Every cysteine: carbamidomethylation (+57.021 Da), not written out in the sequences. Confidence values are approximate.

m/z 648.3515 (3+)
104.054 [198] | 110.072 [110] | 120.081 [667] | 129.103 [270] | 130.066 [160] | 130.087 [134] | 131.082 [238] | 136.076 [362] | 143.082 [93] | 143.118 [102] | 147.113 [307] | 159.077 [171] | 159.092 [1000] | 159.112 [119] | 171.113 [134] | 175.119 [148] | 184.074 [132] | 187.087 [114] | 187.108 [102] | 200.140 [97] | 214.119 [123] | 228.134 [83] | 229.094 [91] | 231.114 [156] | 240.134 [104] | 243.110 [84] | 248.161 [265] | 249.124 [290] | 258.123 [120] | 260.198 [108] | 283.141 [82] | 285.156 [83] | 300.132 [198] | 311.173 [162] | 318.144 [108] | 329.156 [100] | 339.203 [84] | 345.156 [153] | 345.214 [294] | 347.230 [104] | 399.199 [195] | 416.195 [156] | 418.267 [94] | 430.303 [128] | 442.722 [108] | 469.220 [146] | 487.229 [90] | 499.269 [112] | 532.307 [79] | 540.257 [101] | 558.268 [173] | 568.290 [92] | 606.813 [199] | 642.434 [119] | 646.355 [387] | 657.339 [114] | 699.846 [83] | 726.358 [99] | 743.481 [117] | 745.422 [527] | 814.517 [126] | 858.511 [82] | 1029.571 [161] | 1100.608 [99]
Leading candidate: SAWAAAVSVAGNIVNNAVTK 99%
Chemical formula: C85H139N25O27 | Theoretical neutral mass: 1942.0272 Da | Error: +2.8 ppm | Matched intensity: 60% | Backbone bonds with an ion: 16 of 19 | Organism: Neurospora crassa | Neutral mass: 1942.033 Da | Specificity: one end was not made by the enzyme | Residues the ladder does not order: S1-A2, S8-V9, G11-N12
Ions assigned: y1+ 147.113 | y2+ 248.161 | y3+ 347.230 | y4+ 418.267 | y5+ 532.307 | y6+ 646.355 | y7+ 745.422 | y8+ 858.511 | y10+ 1029.571 | y11+ 1100.608 | b2+ 159.077 | b3+ 345.156 | b4+ 416.195 | b5+ 487.229 | b6+ 558.268 | b7+ 657.339 | y1-H2O+ 129.103 | y1-NH3+ 130.087 | b5-H2O+ 469.220 | b6-H2O+ 540.257 | b8-H2O+ 726.358 | a2+ 131.082 | internal-AA 143.082 | internal-AV-CO 143.118 | internal-VS-CO 159.112 | internal-AV 171.113 | internal-VS 187.108 | internal-NI-CO 200.140 | internal-VN 214.119 | internal-NI 228.134 | internal-NN 229.094 | internal-AGN 243.110 | internal-AW 258.123 | internal-GNI 285.156 | internal-NNA 300.132 | internal-VNNA 399.199 | immonium W 159.092

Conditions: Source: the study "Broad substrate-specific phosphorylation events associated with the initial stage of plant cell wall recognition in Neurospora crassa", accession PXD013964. Material from Neurospora crassa was analysed. Digestion of the proteins employed trypsin. Tandem mass spectra were obtained on Q Exactive.